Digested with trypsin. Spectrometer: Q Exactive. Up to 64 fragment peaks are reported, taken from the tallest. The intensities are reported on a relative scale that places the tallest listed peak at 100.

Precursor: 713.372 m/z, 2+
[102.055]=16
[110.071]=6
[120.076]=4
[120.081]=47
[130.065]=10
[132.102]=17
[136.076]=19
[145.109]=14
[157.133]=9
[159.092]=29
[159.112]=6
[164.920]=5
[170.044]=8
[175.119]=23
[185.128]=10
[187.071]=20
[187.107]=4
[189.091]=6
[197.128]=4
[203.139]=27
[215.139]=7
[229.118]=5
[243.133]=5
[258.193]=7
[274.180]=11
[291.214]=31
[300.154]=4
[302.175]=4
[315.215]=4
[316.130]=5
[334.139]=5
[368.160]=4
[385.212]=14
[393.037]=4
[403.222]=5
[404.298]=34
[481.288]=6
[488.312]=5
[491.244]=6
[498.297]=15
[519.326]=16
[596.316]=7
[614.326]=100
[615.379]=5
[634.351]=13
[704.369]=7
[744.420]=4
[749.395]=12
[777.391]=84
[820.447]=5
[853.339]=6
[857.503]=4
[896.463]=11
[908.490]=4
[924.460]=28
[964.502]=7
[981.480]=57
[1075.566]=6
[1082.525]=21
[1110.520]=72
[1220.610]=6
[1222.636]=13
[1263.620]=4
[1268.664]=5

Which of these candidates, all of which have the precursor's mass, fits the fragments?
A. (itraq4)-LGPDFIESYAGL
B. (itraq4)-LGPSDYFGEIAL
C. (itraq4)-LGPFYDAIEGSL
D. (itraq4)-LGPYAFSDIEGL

(itraq4)-LGPSDYFGEIAL, candidate B.

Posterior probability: 99%
Assignments: 132.102 is y(1) +L; 203.139 is y(2) +A; 258.193 is b(1) +(itraq4)-L; 315.215 is b(2) +G; 614.326 is b(5) +PSD; 777.391 is b(6) +Y; 924.460 is b(7) +F; 981.480 is b(8) +G; 1110.520 is b(9) +E; 185.128 is y(2)-18; 481.288 is b(4)-18; 596.316 is b(5)-18; 749.395 is a(6); 896.463 is a(7); 1082.525 is a(9); 704.369 is precursor-18^2+; 187.071 is GE internal; 215.139 is EI-28 internal; 243.133 is EI internal; 300.154 is GEI internal; 316.130 is FGE-18 internal; 334.139 is FGE internal; 368.160 is YFG internal; 102.055 is Imm-E; 120.081 is Imm-F; 136.076 is Imm-Y; 145.109 is cleaved tag